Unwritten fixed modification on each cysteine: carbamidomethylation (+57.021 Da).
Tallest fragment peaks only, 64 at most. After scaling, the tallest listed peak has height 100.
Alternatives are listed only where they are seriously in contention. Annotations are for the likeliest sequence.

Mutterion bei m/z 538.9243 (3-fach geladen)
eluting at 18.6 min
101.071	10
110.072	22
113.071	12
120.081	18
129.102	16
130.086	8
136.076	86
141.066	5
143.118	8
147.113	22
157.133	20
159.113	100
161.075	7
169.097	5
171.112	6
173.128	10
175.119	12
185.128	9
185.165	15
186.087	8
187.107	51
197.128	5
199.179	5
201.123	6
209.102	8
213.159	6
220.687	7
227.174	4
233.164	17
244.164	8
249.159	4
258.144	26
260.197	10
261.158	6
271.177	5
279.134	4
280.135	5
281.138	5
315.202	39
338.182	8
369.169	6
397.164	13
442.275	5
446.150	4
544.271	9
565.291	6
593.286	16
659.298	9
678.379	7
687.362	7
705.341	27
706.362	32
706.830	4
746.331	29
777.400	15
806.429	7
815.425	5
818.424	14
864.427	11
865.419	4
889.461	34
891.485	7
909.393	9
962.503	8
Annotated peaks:
147.113 → y1
315.202 → y3
544.271 → y5
659.298 → y6
746.331 → y7
909.393 → y8
397.164 → b4
593.286 → b6
129.102 → y1-18
130.086 → y1-17
201.123 → y2-17
705.341 → y13-17^2+
161.075 → a2
369.169 → a4
565.291 → a6
110.072 → immonium H
136.076 → immonium Y
Matches:
  GMAHPVLYSDNDPAK 99%
Chemical formula: C70H107N19O23S
Calculated monoisotopic mass: 1613.7508 Da
Mass error: +0.2 ppm
Intensity explained: 36%
Bond coverage: 8 of 14
Protein's organism: Arabidopsis thaliana
Observed mass: 1613.751 Da
Residues whose order the peaks leave open: G1-H4, P5-V6, N11-D12, P13-A14

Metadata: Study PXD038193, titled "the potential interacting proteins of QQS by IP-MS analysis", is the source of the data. organism=Arabidopsis thaliana. The study looks for proteins that interact with QQS in Arabidopsis anthers at flower stages 12-15. Anthers from plants overexpressing tagged QQS (35S:QQS-Flag or 35S:QQS-GFP) and from wild type were immunoprecipitated with anti-FLAG or anti-GFP and analysed by MS. Wild type serves as the background control for each tag. Recorded for this sample: material: anthers; time: flower stage 12-15; genotype: wild type; extract: anti-FLAG immunoprecipitation. The peptides result from digestion with trypsin. Fragmentation by HCD; spectra measured on LTQ.